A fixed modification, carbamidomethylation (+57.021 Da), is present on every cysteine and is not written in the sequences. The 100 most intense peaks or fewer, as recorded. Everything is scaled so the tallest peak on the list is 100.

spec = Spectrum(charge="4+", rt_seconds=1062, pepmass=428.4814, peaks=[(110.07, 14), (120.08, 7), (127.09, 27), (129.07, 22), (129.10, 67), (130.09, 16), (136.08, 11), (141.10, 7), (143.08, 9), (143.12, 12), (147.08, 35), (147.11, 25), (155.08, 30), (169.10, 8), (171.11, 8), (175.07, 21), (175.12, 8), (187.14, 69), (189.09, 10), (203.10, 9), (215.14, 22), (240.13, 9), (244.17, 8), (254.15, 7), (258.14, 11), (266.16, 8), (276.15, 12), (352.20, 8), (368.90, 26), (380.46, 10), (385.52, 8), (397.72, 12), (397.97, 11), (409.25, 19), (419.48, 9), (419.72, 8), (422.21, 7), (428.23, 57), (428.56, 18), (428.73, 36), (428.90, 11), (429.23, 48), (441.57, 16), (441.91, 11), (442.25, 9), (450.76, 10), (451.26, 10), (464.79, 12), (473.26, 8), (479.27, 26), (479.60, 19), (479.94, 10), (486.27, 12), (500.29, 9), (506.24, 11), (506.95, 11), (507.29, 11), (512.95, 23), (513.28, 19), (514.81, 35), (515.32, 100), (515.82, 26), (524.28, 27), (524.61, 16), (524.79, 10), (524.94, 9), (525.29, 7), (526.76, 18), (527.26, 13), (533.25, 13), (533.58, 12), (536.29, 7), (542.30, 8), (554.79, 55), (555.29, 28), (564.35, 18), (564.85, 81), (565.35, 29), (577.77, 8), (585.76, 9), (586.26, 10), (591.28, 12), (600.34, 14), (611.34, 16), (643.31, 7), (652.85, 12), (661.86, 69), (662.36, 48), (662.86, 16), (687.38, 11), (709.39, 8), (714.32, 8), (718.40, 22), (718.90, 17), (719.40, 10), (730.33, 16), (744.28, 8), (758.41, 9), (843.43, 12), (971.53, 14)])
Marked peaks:
immonium H 110.07
y1-H2O 129.10
y1-NH3 130.09
a2 147.08
y1 147.11
b2 175.07
y3²⁺ 203.10
y2-H2O 258.14
y2 276.15
internal TIH 352.20
y7²⁺ 422.21
y11³⁺ 441.57
y11³⁺ iso1 441.91
y11³⁺ iso2 442.25
y12³⁺ 479.27
y12³⁺ iso1 479.60
y12³⁺ iso2 479.94
y8²⁺ 486.27
y4 506.24
y13³⁺ 512.95
y13³⁺ iso1 513.28
y9²⁺ 554.79
y9²⁺ iso1 555.29
y10²⁺ 611.34
y5 643.31
y11-H2O²⁺ 652.85
y11²⁺ 661.86
y11²⁺ iso1 662.36
y11²⁺ iso2 662.86
b13-H2O²⁺ 709.39
y12²⁺ 718.40
y12²⁺ iso1 718.90
y12²⁺ iso2 719.40
y6 730.33
y7 843.43
y8 971.53
Shortlist:
1) SSTLTIHKISHTEEK - near certain, 99%
Modified residues: none
Calculated monoisotopic mass: 1709.8948 Da
Bonds covered: 13 of 14
Neutral mass: 1709.896 Da
Order taken from the database: none

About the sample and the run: The sample: run type: standard. Ions fragmented via HCD. Material: synthetic peptides.